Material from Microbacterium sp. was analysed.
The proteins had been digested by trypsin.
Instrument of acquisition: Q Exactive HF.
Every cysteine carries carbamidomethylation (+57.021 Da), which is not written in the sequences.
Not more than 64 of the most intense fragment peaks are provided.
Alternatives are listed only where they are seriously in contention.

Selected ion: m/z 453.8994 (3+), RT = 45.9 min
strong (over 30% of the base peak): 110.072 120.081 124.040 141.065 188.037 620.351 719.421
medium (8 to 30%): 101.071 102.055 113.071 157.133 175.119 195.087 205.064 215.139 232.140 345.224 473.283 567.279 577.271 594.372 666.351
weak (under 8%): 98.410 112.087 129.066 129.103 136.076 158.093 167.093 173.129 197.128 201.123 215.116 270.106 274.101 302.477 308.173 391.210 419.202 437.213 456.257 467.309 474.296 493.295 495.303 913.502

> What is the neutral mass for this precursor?
1358.676 Da, obtained as 3 × (m/z − 1.00728).

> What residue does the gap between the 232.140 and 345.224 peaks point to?
That is a gap of 113.084, so it matches leucine or isoleucine (L/I) (residue mass 113.084).

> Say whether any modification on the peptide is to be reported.
Yes. The peptide carries the following: oxidation on M2.

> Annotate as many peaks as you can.
175.119 y1 +R; 232.140 y2 +G; 345.224 y3 +L; 473.283 y4 +Q; 620.351 y5 +F; 719.421 y6 +V; 913.502 y8 +GH; 205.064 b2 +GM[+15.9949]; 158.093 y1-NH3; 215.116 y2-NH3; 456.257 y4-NH3; 141.065 b2-CH4SO; 270.106 b3-CH4SO; 577.271 b6-CH4SO; 167.093 internal-GH-CO; 195.087 internal-GH; 308.173 internal-IGH; 437.213 internal-EIGH; 101.071 immonium Q; 102.055 immonium E; 110.072 immonium H; 112.087 immonium R-NH3; 120.081 immonium F

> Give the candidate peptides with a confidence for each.
- GM[+15.9949]EIGHVFQLGR [confident, 99%]

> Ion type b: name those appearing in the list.
b2.

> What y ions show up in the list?
y1, y2, y3, y4, y5, y6 and y8.

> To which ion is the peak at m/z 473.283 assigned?
m/z 473.283: y4, the last 4 residues (QLGR), charge 1+.